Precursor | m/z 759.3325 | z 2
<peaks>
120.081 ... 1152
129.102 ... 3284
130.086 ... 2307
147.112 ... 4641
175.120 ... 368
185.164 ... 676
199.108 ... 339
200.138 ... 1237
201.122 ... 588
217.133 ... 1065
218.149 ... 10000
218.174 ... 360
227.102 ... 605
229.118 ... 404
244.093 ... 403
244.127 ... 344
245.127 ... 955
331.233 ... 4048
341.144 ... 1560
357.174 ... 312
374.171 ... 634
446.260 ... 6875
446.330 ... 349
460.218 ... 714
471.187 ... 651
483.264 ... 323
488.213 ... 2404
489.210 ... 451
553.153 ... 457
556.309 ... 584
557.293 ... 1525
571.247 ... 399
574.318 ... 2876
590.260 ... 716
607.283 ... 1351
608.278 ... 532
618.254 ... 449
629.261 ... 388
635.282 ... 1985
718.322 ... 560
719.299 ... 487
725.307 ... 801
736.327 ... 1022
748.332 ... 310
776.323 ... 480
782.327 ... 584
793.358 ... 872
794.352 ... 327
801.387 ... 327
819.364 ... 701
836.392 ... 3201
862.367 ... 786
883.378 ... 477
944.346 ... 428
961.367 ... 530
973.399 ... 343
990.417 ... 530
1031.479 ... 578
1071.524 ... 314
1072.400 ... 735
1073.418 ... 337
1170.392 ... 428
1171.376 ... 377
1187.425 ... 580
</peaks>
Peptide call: FPENFTGC[+47.9847]QDLAK
Reliability: 65%
Next best: PFENFTGC[+47.9847]QDLAK [25%]
These differ by one swap of neighbours.
Measured neutral mass: 1516.650 Da
Fragment annotation (best match): 218.149 is y2; 446.260 is y4; 147.112 is y1; 331.233 is y3; 129.102 is y1-18; 574.318 is y5; 488.213 is b4; 130.086 is y1-17; 635.282 is b5; 341.144 is internal PEN; 557.293 is y5-17; 607.283 is a5; 200.138 is y2-18; 120.081 is immonium F; 217.133 is a2; 736.327 is b6; 245.127 is b2; 725.307 is y6; 1072.400 is b9; 460.218 is a4; 471.187 is b4-17; 374.171 is b3; 227.102 is internal PE; 201.122 is y2-17; 556.309 is y5-18; 782.327 is y7; 1187.425 is b10; 718.322 is b6-18; 719.299 is b6-17; 776.323 is b7-17; 883.378 is y8; 618.254 is b5-17; 1170.392 is b10-17; 944.346 is b8; 229.118 is internal DL; 244.093 is internal EN; 199.108 is internal PE-28; 357.174 is internal QDL

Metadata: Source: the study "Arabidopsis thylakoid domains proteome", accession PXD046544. This sample is of Arabidopsis thaliana origin. Sample conditions: strain: Col-0; genotype: wild type; material: thylakoid stroma lamellae fraction. Enzyme: trypsin. The measurements used Q Exactive as the mass spectrometer and HCD for fragmentation.